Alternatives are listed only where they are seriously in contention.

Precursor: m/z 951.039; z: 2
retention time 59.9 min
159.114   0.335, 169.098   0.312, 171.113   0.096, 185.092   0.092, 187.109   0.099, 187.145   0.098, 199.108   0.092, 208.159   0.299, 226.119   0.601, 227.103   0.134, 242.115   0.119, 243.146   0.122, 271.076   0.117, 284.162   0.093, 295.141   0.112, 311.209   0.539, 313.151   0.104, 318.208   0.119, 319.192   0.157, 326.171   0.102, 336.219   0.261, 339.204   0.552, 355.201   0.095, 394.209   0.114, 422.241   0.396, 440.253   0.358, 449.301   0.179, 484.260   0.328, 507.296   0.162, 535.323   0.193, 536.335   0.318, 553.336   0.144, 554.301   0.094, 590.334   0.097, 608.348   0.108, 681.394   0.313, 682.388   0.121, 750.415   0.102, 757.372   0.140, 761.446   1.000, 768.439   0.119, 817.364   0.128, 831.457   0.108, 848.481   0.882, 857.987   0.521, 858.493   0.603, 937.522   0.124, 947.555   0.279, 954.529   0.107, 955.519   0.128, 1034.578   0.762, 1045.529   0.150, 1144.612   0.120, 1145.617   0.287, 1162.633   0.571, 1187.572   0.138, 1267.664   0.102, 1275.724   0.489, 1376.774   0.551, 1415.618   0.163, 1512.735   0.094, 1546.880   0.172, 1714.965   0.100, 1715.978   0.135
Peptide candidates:
- SVPAGLTLQSVSPQSLQGK[Label:2H(4)] (confidence 99%)
Intensity explained: 73% | Bonds covered: 14 of 18 | Protein match: Pleckstrin homology domain-containing family A member 5 (PLEKHA5, Q9HAU0) | Position in protein: 596-614 | Precursor neutral mass: 1900.063 Da | Order not shown by the fragments: S1-V2, G5-L6, P13-Q14, G18-K19
Assignments:
159.114   0.335 (a2), 169.098   0.312 (b2-H2O), 171.113   0.096 (GL internal), 185.092   0.092 (SP internal), 187.109   0.099 (b2), 187.145   0.098 (none), 199.108   0.092 (none), 208.159   0.299 (y2), 226.119   0.601 (PQ internal), 227.103   0.134 (none), 242.115   0.119 (none), 243.146   0.122 (none), 271.076   0.117 (none), 284.162   0.093 (b3), 295.141   0.112 (SPQ-H2O internal), 311.209   0.539 (none), 313.151   0.104 (SPQ internal), 318.208   0.119 (y3-H2O), 319.192   0.157 (y3-NH3), 326.171   0.102 (none), 336.219   0.261 (y3), 339.204   0.552 (PAGL internal), 355.201   0.095 (b4), 394.209   0.114 (b5-H2O), 422.241   0.396 (none), 440.253   0.358 (PAGLT internal), 449.301   0.179 (y4), 484.260   0.328 (none), 507.296   0.162 (b6-H2O), 535.323   0.193 (none), 536.335   0.318 (y5), 553.336   0.144 (PAGLTL internal), 554.301   0.094 (none), 590.334   0.097 (none), 608.348   0.108 (b7-H2O), 681.394   0.313 (none), 682.388   0.121 (none), 750.415   0.102 (none), 757.372   0.140 (none), 761.446   1.000 (y7), 768.439   0.119 (none), 817.364   0.128 (none), 831.457   0.108 (y8-NH3), 848.481   0.882 (y8), 857.987   0.521 (y17++), 858.493   0.603 (y17++ isotope), 937.522   0.124 (none), 947.555   0.279 (y9), 954.529   0.107 (b10), 955.519   0.128 (none), 1034.578   0.762 (y10), 1045.529   0.150 (none), 1144.612   0.120 (y11-H2O), 1145.617   0.287 (y11-NH3), 1162.633   0.571 (y11), 1187.572   0.138 (none), 1267.664   0.102 (none), 1275.724   0.489 (y12), 1376.774   0.551 (y13), 1415.618   0.163 (none), 1512.735   0.094 (none), 1546.880   0.172 (y15), 1714.965   0.100 (y17), 1715.978   0.135 (y17 isotope)

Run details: Sample: Homo sapiens. Sample conditions: strain: HAP1; material: cells; dose: 5 µM; time: 4 hours; extract: diGly (ubiquitin remnant) peptide enrichment. Digestion was done with trypsin. The spectra come from Q Exactive Plus, and fragmentation was by HCD.